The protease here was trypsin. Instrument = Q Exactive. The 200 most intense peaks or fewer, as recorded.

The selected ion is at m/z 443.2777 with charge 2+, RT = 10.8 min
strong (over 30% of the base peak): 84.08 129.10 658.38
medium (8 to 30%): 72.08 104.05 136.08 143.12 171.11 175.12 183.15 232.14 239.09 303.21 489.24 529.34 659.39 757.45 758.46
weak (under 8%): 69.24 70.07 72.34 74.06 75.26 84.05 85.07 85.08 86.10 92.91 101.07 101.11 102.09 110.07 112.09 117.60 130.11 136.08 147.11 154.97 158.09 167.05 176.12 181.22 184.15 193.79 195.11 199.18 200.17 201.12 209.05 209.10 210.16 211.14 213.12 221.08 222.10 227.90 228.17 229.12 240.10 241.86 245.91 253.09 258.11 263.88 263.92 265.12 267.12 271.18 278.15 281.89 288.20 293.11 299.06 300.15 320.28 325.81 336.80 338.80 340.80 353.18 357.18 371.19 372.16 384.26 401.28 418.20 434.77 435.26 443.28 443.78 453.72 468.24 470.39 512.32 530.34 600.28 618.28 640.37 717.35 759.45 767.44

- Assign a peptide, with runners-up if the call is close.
  KVEQIIR
Confidence: 99%

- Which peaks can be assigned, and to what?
  72.08 (Imm-V), 84.05 (Imm-E-H2O), 84.08 (Imm-K-NH3), 85.08 (Imm-K-NH3+i), 86.10 (Imm-L/I), 101.07 (Imm-Q), 101.11 (a(1)), 112.09 (Imm-R-NH3), 158.09 (y(1)-NH3), 175.12 (y(1)), 176.12 (y(1)+i), 200.17 (a(2)), 210.16 (b(2)-H2O), 211.14 (b(2)-NH3), 228.17 (b(2)), 271.18 (y(2)-NH3), 288.20 (y(2)), 353.18 (internal EQI-H2O), 357.18 (internal VEQ), 371.19 (internal EQI), 384.26 (y(3)-NH3), 401.28 (y(3)), 434.77 (precursor-NH3²⁺), 443.28 (precursor²⁺), 468.24 (b(4)-NH3), 512.32 (y(4)-NH3), 529.34 (y(4)), 530.34 (y(4)+i), 640.37 (y(5)-H2O), 658.38 (y(5)), 659.39 (y(5)+i), 757.45 (y(6)), 758.46 (y(6)+i), 759.45 (y(6)+2i)

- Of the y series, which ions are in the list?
  y1, y2, y3, y4, y5 and y6.

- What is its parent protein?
  Proline--tRNA ligase (proS, A0A0K2GAC6), residues 52 to 58.